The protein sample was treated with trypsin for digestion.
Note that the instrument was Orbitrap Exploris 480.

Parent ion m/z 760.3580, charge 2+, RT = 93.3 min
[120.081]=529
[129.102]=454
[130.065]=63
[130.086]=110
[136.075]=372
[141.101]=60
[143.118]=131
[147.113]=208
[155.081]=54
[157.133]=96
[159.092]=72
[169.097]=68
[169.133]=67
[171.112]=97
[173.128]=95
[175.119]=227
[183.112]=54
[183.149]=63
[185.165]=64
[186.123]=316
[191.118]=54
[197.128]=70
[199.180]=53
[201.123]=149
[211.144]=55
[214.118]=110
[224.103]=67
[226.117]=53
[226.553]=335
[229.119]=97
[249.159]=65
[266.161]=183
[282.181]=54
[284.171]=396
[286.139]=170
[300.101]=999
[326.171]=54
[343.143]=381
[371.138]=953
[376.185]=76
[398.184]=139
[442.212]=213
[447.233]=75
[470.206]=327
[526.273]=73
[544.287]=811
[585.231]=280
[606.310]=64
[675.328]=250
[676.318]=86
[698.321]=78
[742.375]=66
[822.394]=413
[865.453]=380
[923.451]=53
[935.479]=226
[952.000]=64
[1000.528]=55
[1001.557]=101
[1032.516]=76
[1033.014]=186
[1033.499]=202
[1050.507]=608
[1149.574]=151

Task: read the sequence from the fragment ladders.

The precursor at m/z 760.3580, charge 2+, has a neutral mass of 1518.701 Da.

y series, reading in from the C-terminus, initial value water plus a proton (19.018):
y1 147.113: +128.095 = K
y2 284.171: +137.058 = H
y3 447.233: +163.062 = Y
y4 544.287: +97.054 = P
y5 675.328: +131.041 = M
y6 822.394: +147.066 = F
y7 935.479: +113.085 = L/I
y8 1050.507: +115.028 = D
y9 1149.574: +99.067 = V
Going from the last y ion to the whole peptide (MH+): 370.13 = a gap, not read here

b ladder, starting at 1.007 for a proton, read from the N-terminus:
b? 300.101: +299.094 = a gap, not read here
b? 371.138: +71.037 = A
b? 470.206: +99.068 = V
b? 585.231: +115.025 = D
b? 698.321: +113.090 = L/I

Reading, N- to C-terminus: <gap 299.094>AVDLFMPYHK (unresolved stretches are given as masses). Any L could be I.

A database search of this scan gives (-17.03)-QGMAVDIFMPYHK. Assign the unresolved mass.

299.094 Da is (-17.03)-QGM, whose residues add up to 299.094.
Calculated mass 1518.700 Da; observed 1518.701 Da.

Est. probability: 0.99
Identified fragments: 120.081 [imm(F)], 129.102 [y(1)-H2O], 130.086 [y(1)-NH3], 136.075 [imm(Y)], 143.118 [int. AV-CO], 147.113 [y(1)], 171.112 [int. AV], 201.123 [int. DI-CO], 229.119 [int. DI], 266.161 [y(2)-H2O], 284.171 [y(2)], 286.139 [int. AVD], 300.101 [b(3)], 343.143 [a(4)], 371.138 [b(4)], 376.185 [int. DIF], 398.184 [int. PYH], 442.212 [a(5)], 447.233 [y(3)], 470.206 [b(5)], 526.273 [y(4)-H2O], 544.287 [y(4)], 585.231 [b(6)], 675.328 [y(5)], 698.321 [b(7)], 822.394 [y(6)], 935.479 [y(7)], 1050.507 [y(8)], 1149.574 [y(9)]